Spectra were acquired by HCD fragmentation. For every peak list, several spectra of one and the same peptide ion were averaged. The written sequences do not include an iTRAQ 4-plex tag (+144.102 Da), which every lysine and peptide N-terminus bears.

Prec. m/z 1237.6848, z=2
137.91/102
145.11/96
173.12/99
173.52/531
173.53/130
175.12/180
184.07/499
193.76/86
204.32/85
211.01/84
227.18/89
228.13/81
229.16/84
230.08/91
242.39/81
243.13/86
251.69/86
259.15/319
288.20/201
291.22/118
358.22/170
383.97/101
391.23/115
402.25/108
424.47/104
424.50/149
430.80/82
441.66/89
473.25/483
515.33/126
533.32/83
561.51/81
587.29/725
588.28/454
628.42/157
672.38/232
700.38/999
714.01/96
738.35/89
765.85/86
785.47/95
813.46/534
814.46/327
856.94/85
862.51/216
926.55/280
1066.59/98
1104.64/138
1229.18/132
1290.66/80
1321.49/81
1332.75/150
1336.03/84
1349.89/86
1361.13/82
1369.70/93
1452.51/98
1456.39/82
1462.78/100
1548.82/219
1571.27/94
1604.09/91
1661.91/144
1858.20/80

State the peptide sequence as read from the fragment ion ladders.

For precursor m/z 1237.6848 and charge 2+: neutral mass 2473.355 Da.

From a start of water plus a proton (19.018), the y ions read from the C-terminal end:
y1 175.12: +156.10 = R
y2 288.20: +113.08 = L/I
y3 402.25: +114.05 = N
y4 515.33: +113.08 = L/I
y5 628.42: +113.09 = L/I
y7 862.51: +234.09 = a gap that may be A + Y, or F + S (this step gives no order)
y9 1104.64: +242.13 = a gap that may be E + L/I (this step gives no order)
y11 1332.75: +228.11 = a gap that may be D + L/I, or E + V, or M + P (this step gives no order)
y13 1548.82: +216.07 = a gap that may be D + T, or E + S (this step gives no order)
y14 1661.91: +113.09 = L/I
The last y ion falls 812.45 short of MH+, which corresponds to a gap (residues unknown)

b-ion series, N-terminus onward, starting at 1.007 (a proton):
b1 259.15: +258.14 = N with the terminal +144.10
b2 358.22: +99.07 = V
b3 473.25: +115.03 = D
b4 587.29: +114.04 = N
b5 700.38: +113.09 = L/I
b6 813.46: +113.08 = L/I
b7 926.55: +113.09 = L/I

Together the steps give NVDNLLL[216.07 Da][228.11 Da][242.13 Da][234.09 Da]LLNLR, with each open stretch written as its mass. L = Leu or Ile.

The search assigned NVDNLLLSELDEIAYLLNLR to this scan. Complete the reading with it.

216.07 = SE (calculated 216.075)
228.11 = LD (calculated 228.111)
242.13 = EI (calculated 242.127)
234.09 = AY (calculated 234.100)
Its calculated mass is 2473.355 Da, and the precursor gives 2473.355.

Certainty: very high, 99%
Peak identities:
- y1 +R, 175.12
- y2 +L, 288.20
- y3 +N, 402.25
- y4 +L, 515.33
- y5 +L, 628.42
- y7 +AY, 862.51
- y9 +EI, 1104.64
- y11 +LD, 1332.75
- y13 +SE, 1548.82
- y14 +L, 1661.91
- b1 +N, 259.15
- b2 +V, 358.22
- b3 +D, 473.25
- b4 +N, 587.29
- b5 +L, 700.38
- b6 +L, 813.46
- b7 +L, 926.55
- a5, 672.38
- a6, 785.47
- precursor-NH3²⁺, 1229.18
- LL internal, 227.18
- NL internal, 228.13
- DN internal, 230.08
- EL internal, 243.13
- whole tag, 145.11
- b6 M+1, 814.46